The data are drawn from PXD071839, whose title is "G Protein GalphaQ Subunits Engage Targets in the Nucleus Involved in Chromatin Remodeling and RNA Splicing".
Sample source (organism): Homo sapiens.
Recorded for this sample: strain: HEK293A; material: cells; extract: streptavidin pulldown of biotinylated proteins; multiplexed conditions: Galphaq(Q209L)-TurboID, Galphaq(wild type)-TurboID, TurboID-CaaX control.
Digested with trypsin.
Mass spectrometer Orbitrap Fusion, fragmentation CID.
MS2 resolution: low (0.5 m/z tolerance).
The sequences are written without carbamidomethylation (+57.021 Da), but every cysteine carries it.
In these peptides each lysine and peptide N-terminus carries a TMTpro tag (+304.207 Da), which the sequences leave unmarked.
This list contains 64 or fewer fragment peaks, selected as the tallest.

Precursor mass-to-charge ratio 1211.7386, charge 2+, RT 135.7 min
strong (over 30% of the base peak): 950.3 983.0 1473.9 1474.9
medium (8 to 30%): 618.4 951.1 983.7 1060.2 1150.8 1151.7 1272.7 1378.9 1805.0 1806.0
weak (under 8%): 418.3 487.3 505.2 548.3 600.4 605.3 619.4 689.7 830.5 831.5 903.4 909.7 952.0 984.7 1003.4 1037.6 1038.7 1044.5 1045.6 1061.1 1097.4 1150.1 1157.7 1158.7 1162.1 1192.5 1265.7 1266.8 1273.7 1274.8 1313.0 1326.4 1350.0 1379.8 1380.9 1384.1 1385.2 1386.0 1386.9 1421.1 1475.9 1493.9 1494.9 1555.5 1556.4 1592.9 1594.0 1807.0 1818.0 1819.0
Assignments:
b1	418.3
b2-H2O	487.3
b2	505.2
y2	548.3
b3-H2O	600.4
y3	605.3
b3	618.4
b3 iso1	619.4
b5	830.5
b5 iso1	831.5
y4	1037.6
y4 iso1	1038.7
b7	1044.5
y5	1150.8
y5 iso1	1151.7
b8	1157.7
b8 iso1	1158.7
y6	1265.7
y6 iso1	1266.8
b9	1272.7
b9 iso1	1273.7
y7	1378.9
y7 iso1	1379.8
y8	1493.9
y9	1592.9
y9 iso1	1594.0
y11	1805.0
y11 iso1	1806.0
b11	1818.0
b11 iso1	1819.0
Interpretation: ISIPDVDLDLKGPK (confidence 0.99)
Modifications: only the fixed ones
Molecular formula: C92[13C]21H191N19[15N]6O31
Calculated monoisotopic mass: 2421.4664 Da
Intensity explained: 31%
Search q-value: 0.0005
Source protein: Neuroblast differentiation-associated protein AHNAK (AHNAK, Q09666)
Position in protein: 4849-4862
Organism: Homo sapiens